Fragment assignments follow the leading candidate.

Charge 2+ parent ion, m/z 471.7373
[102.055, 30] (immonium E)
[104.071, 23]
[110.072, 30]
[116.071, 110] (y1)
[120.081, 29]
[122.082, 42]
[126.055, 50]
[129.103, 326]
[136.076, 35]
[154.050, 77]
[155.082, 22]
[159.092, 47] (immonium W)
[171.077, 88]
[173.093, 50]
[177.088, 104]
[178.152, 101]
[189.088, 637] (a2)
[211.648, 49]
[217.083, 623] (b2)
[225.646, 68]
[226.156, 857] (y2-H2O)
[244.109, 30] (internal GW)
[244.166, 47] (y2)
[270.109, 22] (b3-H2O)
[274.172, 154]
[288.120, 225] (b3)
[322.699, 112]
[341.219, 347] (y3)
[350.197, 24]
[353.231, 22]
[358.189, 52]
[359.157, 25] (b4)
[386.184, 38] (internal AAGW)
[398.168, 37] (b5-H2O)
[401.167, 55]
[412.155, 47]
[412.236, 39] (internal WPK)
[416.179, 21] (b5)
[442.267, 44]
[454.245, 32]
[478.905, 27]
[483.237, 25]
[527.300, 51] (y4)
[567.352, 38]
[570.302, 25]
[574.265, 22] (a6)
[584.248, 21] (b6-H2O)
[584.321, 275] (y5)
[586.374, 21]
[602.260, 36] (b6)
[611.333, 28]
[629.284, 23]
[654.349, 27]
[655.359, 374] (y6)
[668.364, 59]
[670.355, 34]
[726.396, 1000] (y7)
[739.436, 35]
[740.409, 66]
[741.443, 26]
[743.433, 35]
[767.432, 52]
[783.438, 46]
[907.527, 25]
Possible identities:
1. SEAAGWPKP (confidence 0.99)
Mass error: -0.7 ppm
Share of listed intensity explained: 69%
Backbone bonds with an ion: 7 of 8
Protein's organism: Homo sapiens
Residues whose order the peaks leave open: S1-E2

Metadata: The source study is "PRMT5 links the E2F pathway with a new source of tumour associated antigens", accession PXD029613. The biological material was derived from Homo sapiens. Immunopeptidomics of HLA class I peptides from HCT116 colon cancer cells treated with the PRMT5 inhibitor T1-44 or DMSO vehicle. The aim is to find retained-intron-derived peptides presented on MHC class I after PRMT5 inhibition. Conditions of this sample: strain: HCT116; material: colon cancer cells. The peptides under study were measured in the absence of a protease digestion step. The peptides were measured on Orbitrap Fusion Lumos.